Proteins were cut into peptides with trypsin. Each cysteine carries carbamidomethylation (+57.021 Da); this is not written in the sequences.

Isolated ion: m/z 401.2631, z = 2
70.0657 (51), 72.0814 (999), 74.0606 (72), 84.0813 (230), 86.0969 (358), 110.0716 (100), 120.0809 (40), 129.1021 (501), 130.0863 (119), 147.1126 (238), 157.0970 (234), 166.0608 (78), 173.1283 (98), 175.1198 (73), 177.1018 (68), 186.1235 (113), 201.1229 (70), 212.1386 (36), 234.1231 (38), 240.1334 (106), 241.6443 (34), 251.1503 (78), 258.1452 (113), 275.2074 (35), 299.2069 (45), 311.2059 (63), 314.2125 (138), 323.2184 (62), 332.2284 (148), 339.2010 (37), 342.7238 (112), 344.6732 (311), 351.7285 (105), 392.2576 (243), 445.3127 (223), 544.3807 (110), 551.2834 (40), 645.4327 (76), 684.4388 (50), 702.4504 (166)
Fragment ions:
72.0814 immonium V
74.0606 immonium T
84.0813 immonium K-NH3
86.0969 immonium L/I
129.1021 a_2
130.0863 y_1-NH3
147.1126 y_1
157.0970 b_2
173.1283 int(TV-CO)
186.1235 int(GK)
201.1229 int(TV)
240.1334 b_3-H2O
258.1452 b_3
275.2074 y_2
299.2069 int(IGK)
314.2125 y_6-H2O++
323.2184 y_6++
332.2284 y_3
339.2010 b_4-H2O
342.7238 y_7-H2O++
351.7285 y_7++
392.2576 precursor-H2O++
445.3127 y_4
544.3807 y_5
645.4327 y_6
684.4388 y_7-H2O
702.4504 y_7
Candidate: VGTVIGKK
Probability correct: 0.99
PTMs: none
Precursor error: -0.4 ppm
Bond coverage: 7 of 7
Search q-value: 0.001
Precursor neutral mass: 800.512 Da
Order not fixed by the main ion series: none